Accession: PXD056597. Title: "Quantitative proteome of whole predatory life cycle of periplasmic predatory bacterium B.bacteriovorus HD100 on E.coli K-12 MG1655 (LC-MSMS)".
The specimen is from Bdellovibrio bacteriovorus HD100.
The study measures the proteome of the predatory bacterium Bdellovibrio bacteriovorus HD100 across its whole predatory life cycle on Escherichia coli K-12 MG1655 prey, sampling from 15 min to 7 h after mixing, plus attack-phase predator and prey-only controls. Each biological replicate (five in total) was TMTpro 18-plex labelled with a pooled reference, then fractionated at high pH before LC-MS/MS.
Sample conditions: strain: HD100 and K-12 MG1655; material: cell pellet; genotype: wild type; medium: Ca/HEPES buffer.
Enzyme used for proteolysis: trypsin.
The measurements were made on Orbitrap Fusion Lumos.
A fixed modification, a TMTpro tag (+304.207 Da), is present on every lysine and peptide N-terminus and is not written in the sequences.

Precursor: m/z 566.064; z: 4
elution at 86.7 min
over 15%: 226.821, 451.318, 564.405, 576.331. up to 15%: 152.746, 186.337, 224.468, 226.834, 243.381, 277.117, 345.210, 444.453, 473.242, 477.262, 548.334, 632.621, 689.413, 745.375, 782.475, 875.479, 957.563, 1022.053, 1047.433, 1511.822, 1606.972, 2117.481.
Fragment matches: 451.318 -> y1, 564.405 -> y2, 782.475 -> y4, 477.262 -> b2, 576.331 -> b3, 689.413 -> b4, 875.479 -> b6, 548.334 -> a3, 277.117 -> internal-FE
Suggested sequence: DGVIADFEVTQSMLK
Probability correct: 99%
Bonds covered: 7 of 14
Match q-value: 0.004